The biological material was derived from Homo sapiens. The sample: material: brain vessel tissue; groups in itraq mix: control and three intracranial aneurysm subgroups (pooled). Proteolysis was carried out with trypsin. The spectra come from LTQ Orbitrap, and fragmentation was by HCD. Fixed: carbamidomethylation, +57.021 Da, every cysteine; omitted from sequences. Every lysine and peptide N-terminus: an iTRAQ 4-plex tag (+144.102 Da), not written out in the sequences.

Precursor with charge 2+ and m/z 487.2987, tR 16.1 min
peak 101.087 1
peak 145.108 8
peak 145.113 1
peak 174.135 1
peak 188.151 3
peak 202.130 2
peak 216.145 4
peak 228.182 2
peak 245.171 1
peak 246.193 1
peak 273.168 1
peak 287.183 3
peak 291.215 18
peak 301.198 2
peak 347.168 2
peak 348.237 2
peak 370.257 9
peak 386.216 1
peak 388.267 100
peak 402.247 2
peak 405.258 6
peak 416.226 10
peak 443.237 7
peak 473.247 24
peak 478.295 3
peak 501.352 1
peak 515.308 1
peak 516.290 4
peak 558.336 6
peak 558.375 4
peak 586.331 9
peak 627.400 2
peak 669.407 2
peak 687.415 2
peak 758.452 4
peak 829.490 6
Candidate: AAEGIPK [confident]
Mods: only the fixed ones | Chemical formula: C38[13C]6H76N10[15N]2O12 | Monoisotopic mass: 972.5848 Da | Mass error: -2.0 ppm | Order taken from the database: none
Identified fragments:
| m/z | ion |
|---|---|
| 145.108 | cleaved tag |
| 188.151 | a1 |
| 216.145 | b1 |
| 287.183 | b2 |
| 291.215 | y1 |
| 370.257 | y2-H2O |
| 388.267 | y2 |
| 416.226 | b3 |
| 473.247 | b4 |
| 478.295 | prec-H2O²⁺ |
| 501.352 | y3 |
| 558.336 | a5 |
| 558.375 | y4 |
| 586.331 | b5 |
| 669.407 | y5-H2O |
| 687.415 | y5 |
| 758.452 | y6 |